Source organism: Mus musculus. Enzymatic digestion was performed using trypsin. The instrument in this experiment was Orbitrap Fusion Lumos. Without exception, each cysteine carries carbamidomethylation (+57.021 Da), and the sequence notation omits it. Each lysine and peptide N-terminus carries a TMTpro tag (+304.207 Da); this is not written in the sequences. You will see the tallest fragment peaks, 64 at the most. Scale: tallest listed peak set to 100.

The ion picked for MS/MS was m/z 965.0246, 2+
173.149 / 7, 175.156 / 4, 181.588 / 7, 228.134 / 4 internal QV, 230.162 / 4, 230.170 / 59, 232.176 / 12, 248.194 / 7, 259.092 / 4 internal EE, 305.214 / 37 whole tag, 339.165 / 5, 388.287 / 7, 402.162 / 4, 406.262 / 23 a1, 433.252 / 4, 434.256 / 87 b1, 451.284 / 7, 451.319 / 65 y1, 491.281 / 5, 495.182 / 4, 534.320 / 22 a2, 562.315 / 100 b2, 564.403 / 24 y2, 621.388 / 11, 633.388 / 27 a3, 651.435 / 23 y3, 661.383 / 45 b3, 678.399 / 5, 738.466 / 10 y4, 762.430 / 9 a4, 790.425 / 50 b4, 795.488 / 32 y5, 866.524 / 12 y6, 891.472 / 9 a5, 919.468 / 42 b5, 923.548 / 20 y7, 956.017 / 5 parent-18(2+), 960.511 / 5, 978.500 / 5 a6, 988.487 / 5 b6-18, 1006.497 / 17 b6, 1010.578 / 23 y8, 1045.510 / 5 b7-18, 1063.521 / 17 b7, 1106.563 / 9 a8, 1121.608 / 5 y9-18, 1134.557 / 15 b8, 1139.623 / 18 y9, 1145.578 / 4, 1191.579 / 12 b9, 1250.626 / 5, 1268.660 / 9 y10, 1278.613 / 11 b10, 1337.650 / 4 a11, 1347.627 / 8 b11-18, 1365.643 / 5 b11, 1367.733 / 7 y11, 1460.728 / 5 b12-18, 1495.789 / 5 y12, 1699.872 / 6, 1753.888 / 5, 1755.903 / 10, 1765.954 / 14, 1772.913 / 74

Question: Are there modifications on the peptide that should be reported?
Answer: No, none.

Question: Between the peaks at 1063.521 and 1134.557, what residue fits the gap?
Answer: The spacing of 71.036 matches alanine (A), whose residue mass is 71.037.

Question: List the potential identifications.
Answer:
1) EQVEESGAGSSLK	0.99

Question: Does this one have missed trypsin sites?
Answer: No missed cleavages.

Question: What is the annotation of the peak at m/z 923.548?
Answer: Peak m/z 923.548 -> y7: the last 7 residues (GAGSSLK), charge 1+.

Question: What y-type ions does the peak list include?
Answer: y1, y2, y3, y4, y5, y6, y7, y8, y9, y10, y11 and y12.

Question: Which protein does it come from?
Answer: Golgb1 protein (Golgb1, B2RWW2), residues 948 to 960.